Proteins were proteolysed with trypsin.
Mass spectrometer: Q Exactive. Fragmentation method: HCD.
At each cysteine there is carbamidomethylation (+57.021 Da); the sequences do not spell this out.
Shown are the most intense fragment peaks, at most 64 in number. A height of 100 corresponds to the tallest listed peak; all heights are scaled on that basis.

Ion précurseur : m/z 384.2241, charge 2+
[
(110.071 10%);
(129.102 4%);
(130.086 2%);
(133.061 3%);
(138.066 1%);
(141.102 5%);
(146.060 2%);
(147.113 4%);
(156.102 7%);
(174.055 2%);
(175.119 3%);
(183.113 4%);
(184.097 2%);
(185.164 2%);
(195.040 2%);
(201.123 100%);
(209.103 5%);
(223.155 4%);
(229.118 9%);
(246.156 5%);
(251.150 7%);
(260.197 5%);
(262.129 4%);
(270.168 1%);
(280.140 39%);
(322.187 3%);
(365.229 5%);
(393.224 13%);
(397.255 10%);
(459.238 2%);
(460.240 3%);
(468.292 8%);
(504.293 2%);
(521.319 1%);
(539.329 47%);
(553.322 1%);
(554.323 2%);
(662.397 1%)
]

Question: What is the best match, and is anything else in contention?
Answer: DIAAHIK
Certainty: confident
Other possibilities: nothing close

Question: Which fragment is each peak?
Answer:
  110.071 imm H
  129.102 y1-H2O
  130.086 y1-NH3
  147.113 y1
  201.123 a2
  209.103 internal AH
  223.155 internal HI-CO
  229.118 b2
  251.150 internal HI
  260.197 y2
  270.168 y5^2+
  280.140 internal AAH
  322.187 internal AHI
  393.224 internal IAAH
  397.255 y3
  468.292 y4
  539.329 y5

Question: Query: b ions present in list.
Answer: b2.

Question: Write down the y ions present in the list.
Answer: y1, y2, y3, y4 and y5.